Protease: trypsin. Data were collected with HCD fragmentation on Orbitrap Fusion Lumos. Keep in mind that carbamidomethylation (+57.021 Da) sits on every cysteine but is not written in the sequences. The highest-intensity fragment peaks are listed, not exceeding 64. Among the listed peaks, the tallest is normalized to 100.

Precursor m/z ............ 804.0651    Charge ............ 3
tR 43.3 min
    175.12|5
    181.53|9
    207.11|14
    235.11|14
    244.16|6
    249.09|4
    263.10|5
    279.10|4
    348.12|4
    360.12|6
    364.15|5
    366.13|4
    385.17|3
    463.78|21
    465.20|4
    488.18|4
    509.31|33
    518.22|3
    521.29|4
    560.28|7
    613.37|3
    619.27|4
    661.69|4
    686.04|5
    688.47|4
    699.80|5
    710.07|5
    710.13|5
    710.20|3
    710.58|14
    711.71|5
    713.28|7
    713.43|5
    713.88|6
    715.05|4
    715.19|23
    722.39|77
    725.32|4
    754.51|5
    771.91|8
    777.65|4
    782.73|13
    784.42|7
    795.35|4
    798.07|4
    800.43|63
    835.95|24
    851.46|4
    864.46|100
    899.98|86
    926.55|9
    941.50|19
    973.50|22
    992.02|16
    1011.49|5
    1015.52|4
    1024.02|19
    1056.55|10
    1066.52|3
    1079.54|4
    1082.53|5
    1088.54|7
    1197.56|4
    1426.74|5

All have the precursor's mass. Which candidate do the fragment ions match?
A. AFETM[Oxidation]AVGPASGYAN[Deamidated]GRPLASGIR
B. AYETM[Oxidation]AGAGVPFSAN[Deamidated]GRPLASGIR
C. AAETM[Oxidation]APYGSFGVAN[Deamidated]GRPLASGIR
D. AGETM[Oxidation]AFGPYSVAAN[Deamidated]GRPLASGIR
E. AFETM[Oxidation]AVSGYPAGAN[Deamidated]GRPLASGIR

Chosen: B (AYETM[Oxidation]AGAGVPFSAN[Deamidated]GRPLASGIR).

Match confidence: high, 99%
Annotation: 175.12 (y1+); 207.11 (a2+); 235.11 (b2+); 249.09 (int TM[Oxidation]); 364.15 (b3+); 463.78 (y9++); 465.20 (b4+); 518.22 (int PFSAN[Deamidated]); 521.29 (y10++); 619.27 (b6-CH4SO+); 713.43 (y7+); 713.88 (y14-NH3++); 722.39 (y14++); 782.73 (precursor-CH4SO+++); 798.07 (precursor-H2O+++); 800.43 (y16++); 835.95 (y17++); 864.46 (y18++); 899.98 (y19++); 926.55 (y9+); 941.50 (y20-CH4SO++); 973.50 (y20++); 992.02 (y21-CH4SO++); 1015.52 (y21-NH3++); 1024.02 (y21++); 1056.55 (y22-CH4SO++); 1079.54 (y22-H2O++); 1088.54 (y22++); 1426.74 (y14-NH3+)